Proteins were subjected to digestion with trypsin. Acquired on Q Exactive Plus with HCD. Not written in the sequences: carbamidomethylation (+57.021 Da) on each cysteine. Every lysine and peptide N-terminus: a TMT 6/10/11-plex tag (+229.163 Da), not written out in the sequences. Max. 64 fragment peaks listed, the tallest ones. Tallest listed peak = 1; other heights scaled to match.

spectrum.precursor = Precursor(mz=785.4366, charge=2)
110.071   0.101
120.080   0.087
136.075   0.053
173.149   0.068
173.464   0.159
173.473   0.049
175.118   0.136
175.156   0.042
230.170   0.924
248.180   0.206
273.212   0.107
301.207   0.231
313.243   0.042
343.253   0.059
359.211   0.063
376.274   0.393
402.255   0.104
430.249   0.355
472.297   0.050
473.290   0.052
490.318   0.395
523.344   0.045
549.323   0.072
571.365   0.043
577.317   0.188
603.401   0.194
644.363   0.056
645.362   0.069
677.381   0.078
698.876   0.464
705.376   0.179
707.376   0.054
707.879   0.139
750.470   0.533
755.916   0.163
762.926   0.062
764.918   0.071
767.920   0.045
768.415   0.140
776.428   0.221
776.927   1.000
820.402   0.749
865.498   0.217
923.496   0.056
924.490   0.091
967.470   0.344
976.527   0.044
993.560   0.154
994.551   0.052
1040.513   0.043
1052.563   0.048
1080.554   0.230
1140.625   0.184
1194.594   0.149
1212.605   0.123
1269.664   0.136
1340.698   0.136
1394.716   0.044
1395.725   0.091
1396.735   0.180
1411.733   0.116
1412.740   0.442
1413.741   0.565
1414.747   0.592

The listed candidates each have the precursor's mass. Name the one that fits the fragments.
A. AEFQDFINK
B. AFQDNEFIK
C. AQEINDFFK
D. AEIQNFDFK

Choice A (AEFQDFINK).

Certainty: 99%
Peak assignments: [(376.27, "y1 +K"), (490.32, "y2 +N"), (603.40, "y3 +I"), (750.47, "y4 +F"), (865.50, "y5 +D"), (993.56, "y6 +Q"), (1140.63, "y7 +F"), (1269.66, "y8 +E"), (301.21, "b1 +A"), (430.25, "b2 +E"), (577.32, "b3 +F"), (705.38, "b4 +Q"), (820.40, "b5 +D"), (967.47, "b6 +F"), (1080.55, "b7 +I"), (1194.59, "b8 +N"), (473.29, "y2-17"), (976.53, "y6-17"), (273.21, "a1"), (402.26, "a2"), (549.32, "a3"), (677.38, "a4"), (1052.56, "a7"), (776.43, "parent-18^2"), (776.93, "parent-17^2"), (120.08, "imm F"), (230.17, "intact tag")]